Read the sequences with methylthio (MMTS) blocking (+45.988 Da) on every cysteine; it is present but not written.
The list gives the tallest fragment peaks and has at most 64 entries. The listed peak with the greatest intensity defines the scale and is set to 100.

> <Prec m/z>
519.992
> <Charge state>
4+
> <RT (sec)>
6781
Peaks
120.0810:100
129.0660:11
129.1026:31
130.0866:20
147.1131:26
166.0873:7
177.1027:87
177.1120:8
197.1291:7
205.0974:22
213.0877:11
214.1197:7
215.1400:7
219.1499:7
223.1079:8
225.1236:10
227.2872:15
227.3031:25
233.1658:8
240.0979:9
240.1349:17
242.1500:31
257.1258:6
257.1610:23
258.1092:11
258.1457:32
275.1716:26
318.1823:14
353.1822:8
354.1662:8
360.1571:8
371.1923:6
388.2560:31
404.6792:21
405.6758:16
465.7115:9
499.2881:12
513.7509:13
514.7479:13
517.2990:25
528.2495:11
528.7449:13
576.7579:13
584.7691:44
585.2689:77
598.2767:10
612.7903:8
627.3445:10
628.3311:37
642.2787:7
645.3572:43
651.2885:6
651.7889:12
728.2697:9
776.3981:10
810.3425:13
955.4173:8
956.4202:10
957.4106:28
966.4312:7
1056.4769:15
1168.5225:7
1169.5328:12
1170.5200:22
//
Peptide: GFLQQPDFVNMMQEIQK, carrying an aluminium ion in place of three protons (+23.958 Da) at an undetermined site
Confidence: 90%
Neutral mass: 2075.939 Da
What each peak is: 120.0810 (imm. F); 129.1026 (y1-H2O); 130.0866 (y1-NH3); 147.1131 (y1); 177.1027 (a2); 205.0974 (b2); 214.1197 (internal-VN); 240.0979 (internal-QE-H2O); 242.1500 (internal-LQ); 257.1258 (internal-QQ); 257.1610 (y2-H2O); 258.1092 (internal-QE); 258.1457 (y2-NH3); 275.1716 (y2); 318.1823 (b3); 353.1822 (internal-QEI-H2O); 371.1923 (internal-QEI); 388.2560 (y3); 499.2881 (y4-H2O); 517.2990 (y4); 627.3445 (y5-H2O); 628.3311 (y5-NH3); 645.3572 (y5); 728.2697 (internal-PD[Cation:Al]FVNM); 776.3981 (y6); 810.3425 (b7); 957.4106 (b8); 1056.4769 (b9); 1170.5200 (b10)

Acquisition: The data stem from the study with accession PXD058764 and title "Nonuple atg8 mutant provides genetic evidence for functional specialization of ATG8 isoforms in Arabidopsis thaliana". Organism(s): Arabidopsis thaliana. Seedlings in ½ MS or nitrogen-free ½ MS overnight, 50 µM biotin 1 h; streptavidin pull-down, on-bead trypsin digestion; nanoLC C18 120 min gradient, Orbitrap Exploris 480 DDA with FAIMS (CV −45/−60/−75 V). The sample: strain: Col-0; material: seedlings, 7-day-old; extract: streptavidin pull-down of biotinylated proteins, on-bead trypsin digest. Peptides were generated by digestion with trypsin. The spectra come from Orbitrap Exploris 480, and fragmentation was by HCD.